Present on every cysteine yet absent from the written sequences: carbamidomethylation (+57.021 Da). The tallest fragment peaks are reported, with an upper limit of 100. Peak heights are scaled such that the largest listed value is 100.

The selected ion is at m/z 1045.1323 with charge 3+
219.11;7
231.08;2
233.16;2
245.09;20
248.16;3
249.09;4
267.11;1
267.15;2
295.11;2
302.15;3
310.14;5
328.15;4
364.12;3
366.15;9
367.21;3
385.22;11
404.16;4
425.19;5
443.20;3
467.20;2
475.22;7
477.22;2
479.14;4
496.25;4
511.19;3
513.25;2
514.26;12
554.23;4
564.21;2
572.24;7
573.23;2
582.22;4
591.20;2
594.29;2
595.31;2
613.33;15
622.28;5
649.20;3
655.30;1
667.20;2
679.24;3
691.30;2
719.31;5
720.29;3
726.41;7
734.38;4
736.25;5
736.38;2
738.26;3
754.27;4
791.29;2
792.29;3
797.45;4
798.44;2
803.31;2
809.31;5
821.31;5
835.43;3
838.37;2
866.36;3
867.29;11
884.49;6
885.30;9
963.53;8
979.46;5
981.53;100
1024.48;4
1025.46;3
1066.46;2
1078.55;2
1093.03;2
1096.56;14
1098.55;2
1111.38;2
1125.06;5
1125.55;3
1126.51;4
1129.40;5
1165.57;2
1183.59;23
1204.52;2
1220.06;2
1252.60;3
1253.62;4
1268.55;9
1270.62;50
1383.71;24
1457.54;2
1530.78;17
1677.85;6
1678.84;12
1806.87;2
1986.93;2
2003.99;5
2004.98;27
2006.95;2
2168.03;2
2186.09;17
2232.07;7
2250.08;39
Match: AFM[Oxidation]TDDGMPM[Oxidation]PTEFFLSSDPSAIVEHTK, probability 99%
PTMs: oxidation on M3 and oxidation on M10; Chemical formula: C137H205N31O47S3; Calculated monoisotopic mass: 3132.3766 Da; Error: -0.5 ppm; Intensity explained: 72%; Taxon: Sordaria macrospora; Observed mass: 3132.375 Da; Residues whose order the peaks leave open: A1-F2, D6-G7, P9-M10, P11-T12, T27-K28
Fragment matches: 248.16 y2 | 385.22 y3 | 514.26 y4 | 613.33 y5 | 726.41 y6 | 797.45 y7 | 884.49 y8 | 981.53 y9 | 1096.56 y10 | 1183.59 y11 | 1270.62 y12 | 1383.71 y13 | 1530.78 y14 | 1677.85 y15 | 1806.87 y16 | 2004.98 y18 | 219.11 b2 | 366.15 b3 | 467.20 b4 | 582.22 b5 | 754.27 b7 | 885.30 b8 | 1129.40 b10 | 367.21 y3-H2O | 496.25 y4-H2O | 963.53 y9-H2O | 1078.55 y10-H2O | 1165.57 y11-H2O | 1252.60 y12-H2O | 2232.07 y20-NH3 | 302.15 b3-CH4SO | 564.21 b5-H2O | 679.24 b6-H2O | 736.25 b7-H2O | 821.31 b8-CH4SO | 867.29 b8-H2O | 1111.38 b10-H2O | 554.23 a5 | 231.08 int(M[Oxidation]T-H2O) | 245.09 int(PM[Oxidation]) | 249.09 int(M[Oxidation]T) | 267.11 int(EH) | 295.11 int(FM[Oxidation]) | 310.14 int(PTE-H2O) | 328.15 int(PTE) | 364.12 int(M[Oxidation]TD) | 443.20 int(PM[Oxidation]PT) | 475.22 int(PTEF) | 479.14 int(M[Oxidation]TDD) | 511.19 int(FM[Oxidation]TD) | 572.24 int(PM[Oxidation]PTE) | 622.28 int(PTEFF) | 719.31 int(PM[Oxidation]PTEF)

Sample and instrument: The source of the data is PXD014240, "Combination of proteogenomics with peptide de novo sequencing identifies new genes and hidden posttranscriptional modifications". Origin (species): Sordaria macrospora. Digested with trypsin.